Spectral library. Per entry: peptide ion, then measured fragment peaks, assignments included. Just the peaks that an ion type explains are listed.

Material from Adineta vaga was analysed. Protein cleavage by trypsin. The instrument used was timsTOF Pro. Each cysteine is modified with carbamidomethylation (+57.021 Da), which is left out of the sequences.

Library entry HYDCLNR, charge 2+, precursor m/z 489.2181
273.13|149 "a2"
301.13|38 "b2"
398.14|38 "b3-H2O"
416.16|54 "b3"
545.25|64 "y4-NH3"
548.19|31 "a4"
562.28|343 "y4"
576.18|56 "b4"
677.30|560 "y5"
840.37|999 "y6"
977.43|391 "precursor"
Estimated confidence: 95%